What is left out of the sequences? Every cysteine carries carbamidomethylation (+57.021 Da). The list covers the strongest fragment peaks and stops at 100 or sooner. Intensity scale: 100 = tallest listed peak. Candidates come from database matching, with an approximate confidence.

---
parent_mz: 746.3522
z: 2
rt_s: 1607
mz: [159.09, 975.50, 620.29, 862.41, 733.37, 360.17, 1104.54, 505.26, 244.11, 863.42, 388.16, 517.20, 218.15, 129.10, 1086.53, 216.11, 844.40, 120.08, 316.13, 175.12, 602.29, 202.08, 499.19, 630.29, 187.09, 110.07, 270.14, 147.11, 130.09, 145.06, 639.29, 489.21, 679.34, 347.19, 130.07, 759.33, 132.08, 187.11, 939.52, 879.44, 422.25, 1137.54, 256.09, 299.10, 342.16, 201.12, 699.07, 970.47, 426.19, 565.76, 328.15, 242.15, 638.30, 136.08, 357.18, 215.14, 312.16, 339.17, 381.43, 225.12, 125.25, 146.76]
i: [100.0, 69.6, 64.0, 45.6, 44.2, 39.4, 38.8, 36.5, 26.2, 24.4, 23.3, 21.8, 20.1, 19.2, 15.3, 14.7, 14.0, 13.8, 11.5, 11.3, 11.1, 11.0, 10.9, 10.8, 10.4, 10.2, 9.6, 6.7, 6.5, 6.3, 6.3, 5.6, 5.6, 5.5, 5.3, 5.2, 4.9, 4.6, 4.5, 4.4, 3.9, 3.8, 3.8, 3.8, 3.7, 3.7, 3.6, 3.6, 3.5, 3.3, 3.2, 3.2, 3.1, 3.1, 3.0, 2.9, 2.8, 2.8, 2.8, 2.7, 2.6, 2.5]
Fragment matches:
147.11 → y1
218.15 → y2
347.19 → y3
505.26 → y5
620.29 → y6
733.37 → y7
862.41 → y8
975.50 → y9
1104.54 → y10
145.06 → b2
202.08 → b3
388.16 → b4
517.20 → b5
630.29 → b6
759.33 → b7
129.10 → y1-H2O
130.09 → y1-NH3
201.12 → y2-NH3
844.40 → y8-H2O
1086.53 → y10-H2O
499.19 → b5-H2O
360.17 → a4
489.21 → a5
216.11 → int(GW-CO)
244.11 → int(GW)
316.13 → int(WE)
159.09 → immonium W
Likeliest peptide: SGGWELELN(deam)GTEAK, probability 99%
PTMs: deamidation on N9
Formula: C64H98N16O25
Intensity explained: 78%
Cleavages seen: 11 of 13
Source protein: Complement component 1 Q subcomponent-binding protein, mitochondrial (C1QBP, Q07021)
Position in protein: 106-119
Neutral mass: 1490.690 Da
Order not shown by the fragments: S1-G2, G10-T11

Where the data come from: Taxon: Homo sapiens. Sample details: run type: fraction series; strain: MHCC97H; material: cells; health: hepatocellular carcinoma; method: Q Exactive, data-dependent LC-MS/MS; fraction: fraction 21. Fragmentation mode: HCD.